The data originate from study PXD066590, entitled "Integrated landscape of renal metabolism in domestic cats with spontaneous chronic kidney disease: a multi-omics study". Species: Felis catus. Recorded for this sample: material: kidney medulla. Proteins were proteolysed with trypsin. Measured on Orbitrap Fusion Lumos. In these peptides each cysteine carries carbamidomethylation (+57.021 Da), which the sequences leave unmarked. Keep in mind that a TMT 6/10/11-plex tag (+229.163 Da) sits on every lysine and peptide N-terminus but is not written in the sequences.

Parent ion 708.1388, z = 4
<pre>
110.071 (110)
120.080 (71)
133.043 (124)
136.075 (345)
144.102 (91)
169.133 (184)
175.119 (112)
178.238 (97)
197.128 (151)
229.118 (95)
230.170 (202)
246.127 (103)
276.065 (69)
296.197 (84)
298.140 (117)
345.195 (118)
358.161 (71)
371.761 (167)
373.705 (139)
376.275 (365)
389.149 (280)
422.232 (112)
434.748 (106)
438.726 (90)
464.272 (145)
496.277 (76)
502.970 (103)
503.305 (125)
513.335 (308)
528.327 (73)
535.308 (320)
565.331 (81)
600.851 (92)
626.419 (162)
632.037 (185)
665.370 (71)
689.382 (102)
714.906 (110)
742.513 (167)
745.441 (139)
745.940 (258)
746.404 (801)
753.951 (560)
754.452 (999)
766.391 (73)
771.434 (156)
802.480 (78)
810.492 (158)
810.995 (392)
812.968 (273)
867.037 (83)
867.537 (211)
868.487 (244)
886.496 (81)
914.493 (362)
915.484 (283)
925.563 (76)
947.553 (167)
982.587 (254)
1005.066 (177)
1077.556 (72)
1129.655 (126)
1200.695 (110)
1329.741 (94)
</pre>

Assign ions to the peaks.
y1 at 376.275 | y2 at 513.335 | y3 at 626.419 | y6 at 925.563 | y7 at 982.587 | y8 at 1129.655 | y8^2 at 565.331 | y9 at 1200.695 | y9^2 at 600.851 | y10 at 1329.741 | y10^2 at 665.370 | y11^2 at 714.906 | y13^2 at 812.968 | b2 at 464.272 | b3 at 535.308 | b5 at 689.382 | b6 at 746.404 | b8 at 914.493 | b9 at 1077.556 | y14-NH3^2 at 868.487 | a8 at 886.496 | internal-PVV at 296.197 | internal-PVVEA at 496.277 | imm H at 110.071 | imm F at 120.080 | imm Y at 136.075 | cleaved tag at 230.170

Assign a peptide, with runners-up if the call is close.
{"AYAPGGPAYQPVVEAFGADILHK": "99%"}

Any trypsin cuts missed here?
No missed sites.